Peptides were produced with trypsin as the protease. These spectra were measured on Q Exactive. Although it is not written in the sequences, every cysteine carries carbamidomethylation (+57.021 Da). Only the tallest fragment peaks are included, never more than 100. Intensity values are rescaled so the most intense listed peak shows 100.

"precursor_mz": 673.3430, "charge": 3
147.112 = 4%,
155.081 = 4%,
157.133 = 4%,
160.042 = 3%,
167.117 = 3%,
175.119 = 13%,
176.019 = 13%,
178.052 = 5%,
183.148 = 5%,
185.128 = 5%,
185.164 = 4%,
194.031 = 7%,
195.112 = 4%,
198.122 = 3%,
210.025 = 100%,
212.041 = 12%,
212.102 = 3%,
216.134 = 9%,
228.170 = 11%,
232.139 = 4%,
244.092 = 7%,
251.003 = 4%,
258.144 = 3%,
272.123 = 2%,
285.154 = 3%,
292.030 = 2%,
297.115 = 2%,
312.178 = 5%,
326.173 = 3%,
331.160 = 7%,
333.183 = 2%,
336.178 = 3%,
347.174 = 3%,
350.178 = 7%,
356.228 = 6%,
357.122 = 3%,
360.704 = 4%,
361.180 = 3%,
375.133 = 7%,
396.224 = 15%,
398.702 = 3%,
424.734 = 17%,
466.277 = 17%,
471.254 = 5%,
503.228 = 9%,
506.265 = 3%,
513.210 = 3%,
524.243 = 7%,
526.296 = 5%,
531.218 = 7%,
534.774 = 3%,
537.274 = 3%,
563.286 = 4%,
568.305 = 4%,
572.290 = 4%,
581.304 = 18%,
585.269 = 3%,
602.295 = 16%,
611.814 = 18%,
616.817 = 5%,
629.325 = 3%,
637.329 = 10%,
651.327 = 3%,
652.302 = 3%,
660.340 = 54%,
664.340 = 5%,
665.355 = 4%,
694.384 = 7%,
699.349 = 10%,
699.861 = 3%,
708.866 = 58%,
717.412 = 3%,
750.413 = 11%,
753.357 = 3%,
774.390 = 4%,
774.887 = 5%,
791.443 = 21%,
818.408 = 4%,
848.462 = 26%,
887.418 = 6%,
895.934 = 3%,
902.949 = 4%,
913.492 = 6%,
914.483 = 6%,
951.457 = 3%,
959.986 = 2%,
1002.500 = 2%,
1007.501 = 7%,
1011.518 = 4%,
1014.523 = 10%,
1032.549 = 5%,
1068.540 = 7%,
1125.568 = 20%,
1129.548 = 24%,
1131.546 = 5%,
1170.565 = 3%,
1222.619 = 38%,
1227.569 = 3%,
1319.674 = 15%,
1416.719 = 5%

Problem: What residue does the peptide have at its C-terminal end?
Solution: The residue is arginine (R).

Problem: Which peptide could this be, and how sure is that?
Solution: {"VKQDMPPPGGYGPIDYKR": 0.99}

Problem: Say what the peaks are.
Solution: int PG at 155.08, int PP-28 at 167.12, y1 at 175.12, int PP at 195.11, int PGG at 212.10, b2 at 228.17, int QD at 244.09, int PID at 326.17, b6^2 at 350.18, b3 at 356.23, int QDM at 375.13, y6^2 at 396.22, b7^2 at 398.70, y7^2 at 424.73, y3 at 466.28, b4 at 471.25, int KQDM at 503.23, y8^2 at 506.27, y9^2 at 534.77, y10^2 at 563.29, y4 at 581.30, b5-17 at 585.27, b5 at 602.30, y11^2 at 611.81, y12-18^2 at 651.33, y12^2 at 660.34, y5 at 694.38, b6 at 699.35, y13-18^2 at 699.86, y13^2 at 708.87, y14^2 at 774.39, y14^2 isotope at 774.89, y6 at 791.44, y7 at 848.46, y16-17^2 at 887.42, y16^2 at 895.93, y17-17^2 at 951.46, y17^2 at 959.99, b10 at 1007.50, y8 at 1011.52, y9 at 1068.54, y10 at 1125.57, b11 at 1170.57, y11 at 1222.62, b12 at 1227.57, y12 at 1319.67, y13 at 1416.72

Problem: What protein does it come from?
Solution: NADH dehydrogenase [ubiquinone] 1 alpha subcomplex subunit 13 (NDUFA13, Q9P0J0, Homo sapiens), residues 6 to 23 (other genes whose proteins hold it: 1).

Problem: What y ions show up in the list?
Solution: y1, y3, y4, y5, y6, y7, y8, y9, y10, y11, y12, y13, y14, y16 and y17.

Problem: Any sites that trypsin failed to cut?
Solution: 2 in total, after K2 and K17.

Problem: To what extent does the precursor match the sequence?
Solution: -1.0 ppm, based on a calculated m/z of 673.3437.